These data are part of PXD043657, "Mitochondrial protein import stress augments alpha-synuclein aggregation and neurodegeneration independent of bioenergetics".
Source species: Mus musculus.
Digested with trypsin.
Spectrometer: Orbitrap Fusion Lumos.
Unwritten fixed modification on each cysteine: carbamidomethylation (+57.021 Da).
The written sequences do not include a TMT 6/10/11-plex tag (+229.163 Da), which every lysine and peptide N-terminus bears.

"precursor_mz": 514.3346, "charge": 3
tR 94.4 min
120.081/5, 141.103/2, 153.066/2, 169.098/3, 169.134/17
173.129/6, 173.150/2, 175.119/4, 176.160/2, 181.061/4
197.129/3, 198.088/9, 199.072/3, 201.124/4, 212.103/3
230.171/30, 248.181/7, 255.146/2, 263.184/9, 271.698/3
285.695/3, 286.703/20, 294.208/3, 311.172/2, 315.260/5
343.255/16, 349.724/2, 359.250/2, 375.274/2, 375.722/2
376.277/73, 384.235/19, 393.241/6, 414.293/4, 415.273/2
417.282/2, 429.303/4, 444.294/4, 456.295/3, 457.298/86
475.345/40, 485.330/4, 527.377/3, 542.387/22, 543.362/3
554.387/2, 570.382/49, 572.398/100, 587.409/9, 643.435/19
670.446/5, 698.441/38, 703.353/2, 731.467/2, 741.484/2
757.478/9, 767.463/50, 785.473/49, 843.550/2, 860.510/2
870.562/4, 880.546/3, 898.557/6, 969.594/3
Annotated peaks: 572.398 (y3); 457.298 (b2); 376.277 (y1); 767.463 (b5-H2O); 785.473 (b5); 570.382 (b3); 475.345 (y2); 698.441 (b4); 230.171 (tag ion); 542.387 (a3); 286.703 (y3(2+)); 643.435 (y4); 169.134 (int(PV-CO)); 343.255 (b1); 757.478 (a5); 173.129 (int(SL-CO)); 898.557 (b6); 315.260 (a1); 670.446 (a4); 870.562 (a6); 429.303 (a2); 201.124 (int(SL)); 197.129 (int(PV)); 880.546 (b6-H2O); 169.098 (int(AP)); 969.594 (b7); 141.103 (int(AP-CO)); 843.550 (y6); 359.250 (y1-NH3); 554.387 (y3-H2O)
Rank 1: LNIQSLAPVK
Match confidence: very high
Lower-ranked matches: none in contention
Mods: only the fixed ones
Calculated monoisotopic mass: 1539.9754 Da
Backbone bonds with an ion: 9 of 9
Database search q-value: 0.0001
From protein: Periaxin (Prx, O55103)
Observed mass: 1539.982 Da
Order taken from the database: none